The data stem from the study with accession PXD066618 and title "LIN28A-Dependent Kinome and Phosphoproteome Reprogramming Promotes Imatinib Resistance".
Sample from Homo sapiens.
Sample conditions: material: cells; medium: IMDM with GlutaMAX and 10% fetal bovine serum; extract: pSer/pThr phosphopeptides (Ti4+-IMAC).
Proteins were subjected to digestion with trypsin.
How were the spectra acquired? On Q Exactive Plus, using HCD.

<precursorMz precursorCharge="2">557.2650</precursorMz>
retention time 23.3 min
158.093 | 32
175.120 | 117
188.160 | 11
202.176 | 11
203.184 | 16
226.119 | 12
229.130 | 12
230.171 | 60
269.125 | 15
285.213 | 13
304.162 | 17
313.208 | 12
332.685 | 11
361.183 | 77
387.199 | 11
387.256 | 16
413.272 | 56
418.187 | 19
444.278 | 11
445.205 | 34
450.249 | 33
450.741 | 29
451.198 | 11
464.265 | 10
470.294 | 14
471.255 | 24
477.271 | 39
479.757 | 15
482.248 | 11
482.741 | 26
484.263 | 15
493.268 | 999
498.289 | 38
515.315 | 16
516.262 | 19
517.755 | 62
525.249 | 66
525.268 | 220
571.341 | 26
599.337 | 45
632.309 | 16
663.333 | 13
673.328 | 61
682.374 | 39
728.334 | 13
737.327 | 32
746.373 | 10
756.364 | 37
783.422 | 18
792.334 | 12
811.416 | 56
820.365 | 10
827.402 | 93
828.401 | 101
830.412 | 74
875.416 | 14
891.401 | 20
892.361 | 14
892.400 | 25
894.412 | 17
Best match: (+229.16)-M(+15.99)GQTM(+15.99)ER
Probability correct: 90%
Mods: a TMT 6/10/11-plex tag on the N-terminus, oxidation on M1 and oxidation on M5; Chemical formula: C40[13C]4H77N12[15N]O16S2; Calculated monoisotopic mass: 1112.5157 Da; Mass error: -0.2 ppm; Explained intensity: 23%; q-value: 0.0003; Observed mass: 1112.515 Da
Identified fragments: 525.268: p-CH4SO++; 175.120: y1; 673.328: y6-CH4SO; 230.171: intact tag; 599.337: b4-CH4SO; 498.289: b3-CH4SO; 158.093: y1-NH3; 737.327: y6; 304.162: y2; 875.416: b6-CH4SO; 663.333: b4; 451.198: y3; 387.199: y3-CH4SO; 746.373: b5-CH4SO